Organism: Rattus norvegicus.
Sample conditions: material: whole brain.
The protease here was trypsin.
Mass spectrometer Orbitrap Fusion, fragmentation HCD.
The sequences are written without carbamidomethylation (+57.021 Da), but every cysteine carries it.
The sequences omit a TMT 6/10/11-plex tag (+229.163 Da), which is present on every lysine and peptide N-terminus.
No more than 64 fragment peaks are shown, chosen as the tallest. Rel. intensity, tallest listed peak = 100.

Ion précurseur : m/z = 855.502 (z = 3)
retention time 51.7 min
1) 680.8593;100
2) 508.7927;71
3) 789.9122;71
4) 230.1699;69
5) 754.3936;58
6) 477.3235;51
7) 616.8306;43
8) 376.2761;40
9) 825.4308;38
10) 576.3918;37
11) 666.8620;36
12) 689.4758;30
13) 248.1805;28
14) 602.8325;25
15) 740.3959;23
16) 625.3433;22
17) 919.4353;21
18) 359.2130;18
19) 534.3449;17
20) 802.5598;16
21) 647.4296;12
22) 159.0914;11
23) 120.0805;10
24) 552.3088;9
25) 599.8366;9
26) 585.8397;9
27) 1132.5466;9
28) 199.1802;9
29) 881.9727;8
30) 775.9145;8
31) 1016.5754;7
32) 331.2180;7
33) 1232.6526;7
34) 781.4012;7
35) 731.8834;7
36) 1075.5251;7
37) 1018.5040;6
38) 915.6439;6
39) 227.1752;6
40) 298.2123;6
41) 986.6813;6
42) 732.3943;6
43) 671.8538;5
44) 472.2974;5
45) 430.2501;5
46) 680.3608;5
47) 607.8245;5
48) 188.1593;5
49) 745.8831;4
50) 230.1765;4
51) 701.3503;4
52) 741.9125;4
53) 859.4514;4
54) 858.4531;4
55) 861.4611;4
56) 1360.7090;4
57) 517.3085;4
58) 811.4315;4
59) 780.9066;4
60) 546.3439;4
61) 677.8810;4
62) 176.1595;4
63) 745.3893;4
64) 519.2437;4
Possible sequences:
1) EAKNDSEQFAALLLVTK: 99%
Cleavages seen: 14 of 16
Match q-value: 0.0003
From protein: Neurochondrin (Ncdn, O35095)
Position in protein: 45-61
Species: Rattus norvegicus
Order not fixed by the main ion series: K3-D5
What each peak is: 680.8593 (b8^2) | 508.7927 (b5^2) | 789.9122 (b10^2) | 230.1699 (intact tag) | 754.3936 (b9^2) | 477.3235 (y2) | 616.8306 (b7^2) | 376.2761 (y1) | 825.4308 (b11^2) | 576.3918 (y3) | 689.4758 (y4) | 359.2130 (b1) | 802.5598 (y5) | 120.0805 (immonium F) | 552.3088 (b6^2) | 199.1802 (int. LL-CO) | 881.9727 (b12^2) | 1016.5754 (b5) | 331.2180 (a1) | 1232.6526 (b7) | 781.4012 (b10-NH3^2) | 915.6439 (y6) | 227.1752 (int. LL) | 298.2123 (int. ALL) | 986.6813 (y7) | 671.8538 (b8-H2O^2) | 430.2501 (b2) | 607.8245 (b7-H2O^2) | 745.8831 (b9-NH3^2) | 1360.7090 (b8) | 780.9066 (b10-H2O^2) | 745.3893 (b9-H2O^2)